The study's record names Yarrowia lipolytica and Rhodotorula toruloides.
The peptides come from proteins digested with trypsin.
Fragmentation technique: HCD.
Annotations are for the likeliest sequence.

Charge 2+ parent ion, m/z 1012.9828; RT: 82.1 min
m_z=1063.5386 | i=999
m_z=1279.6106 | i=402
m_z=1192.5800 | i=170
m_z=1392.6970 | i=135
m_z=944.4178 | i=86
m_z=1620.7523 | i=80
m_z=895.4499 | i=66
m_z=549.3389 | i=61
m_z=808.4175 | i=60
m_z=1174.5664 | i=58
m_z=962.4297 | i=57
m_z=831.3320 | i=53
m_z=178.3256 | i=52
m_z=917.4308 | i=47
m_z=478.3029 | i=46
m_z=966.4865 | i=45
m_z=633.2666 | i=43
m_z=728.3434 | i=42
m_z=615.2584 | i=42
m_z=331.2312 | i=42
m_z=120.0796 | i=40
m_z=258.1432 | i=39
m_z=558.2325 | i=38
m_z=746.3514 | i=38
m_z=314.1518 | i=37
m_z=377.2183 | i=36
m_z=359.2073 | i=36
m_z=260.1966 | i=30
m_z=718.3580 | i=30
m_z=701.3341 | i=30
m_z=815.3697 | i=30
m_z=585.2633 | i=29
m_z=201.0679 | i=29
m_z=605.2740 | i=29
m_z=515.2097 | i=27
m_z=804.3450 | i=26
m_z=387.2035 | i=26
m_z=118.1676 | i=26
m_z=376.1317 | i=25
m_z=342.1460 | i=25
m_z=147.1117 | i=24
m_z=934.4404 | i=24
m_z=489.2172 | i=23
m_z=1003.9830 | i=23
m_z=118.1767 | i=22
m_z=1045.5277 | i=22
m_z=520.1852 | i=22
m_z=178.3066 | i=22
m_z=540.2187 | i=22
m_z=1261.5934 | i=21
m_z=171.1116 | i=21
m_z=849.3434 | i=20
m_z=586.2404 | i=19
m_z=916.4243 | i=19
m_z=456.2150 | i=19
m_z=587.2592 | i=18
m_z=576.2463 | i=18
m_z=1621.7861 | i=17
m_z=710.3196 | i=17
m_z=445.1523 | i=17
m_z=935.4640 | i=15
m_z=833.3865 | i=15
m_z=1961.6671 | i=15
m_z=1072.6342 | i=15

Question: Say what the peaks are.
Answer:
147.1117,y1 +K
260.1966,y2 +L
331.2312,y3 +A
478.3029,y4 +F
549.3389,y5 +A
808.4175,y8 +GSD
895.4499,y9 +S
966.4865,y10 +A
1063.5386,y11 +P
1192.5800,y12 +E
1279.6106,y13 +S
1392.6970,y14 +L
1620.7523,y15 +C[Nethylmaleimide]
171.1116,b2 +LG
258.1432,b3 +S
633.2666,b5 +FC[Nethylmaleimide]
746.3514,b6 +L
833.3865,b7 +S
962.4297,b8 +E
1045.5277,y11-H2O
1174.5664,y12-H2O
1261.5934,y13-H2O
387.2035,b4-H2O
615.2584,b5-H2O
728.3434,b6-H2O
815.3697,b7-H2O
944.4178,b8-H2O
605.2740,a5
718.3580,a6
1003.9830,parent-H2O(2+)
314.1518,internal-C[Nethylmaleimide]L-CO
342.1460,internal-C[Nethylmaleimide]L
376.1317,internal-FC[Nethylmaleimide]
489.2172,internal-FC[Nethylmaleimide]L
515.2097,internal-PASGSD
520.1852,internal-GSFC[Nethylmaleimide]
576.2463,internal-SFC[Nethylmaleimide]L
120.0796,immonium F

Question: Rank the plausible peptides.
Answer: LGSFC[Nethylmaleimide]LSEPASGSDAFALK
Confidence: very strong, 99%

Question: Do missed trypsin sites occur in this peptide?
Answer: The peptide contains none.

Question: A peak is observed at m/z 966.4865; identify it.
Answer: The peak at m/z 966.4865 belongs to y10, i.e. the last 10 residues (ASGSDAFALK), charge 1+.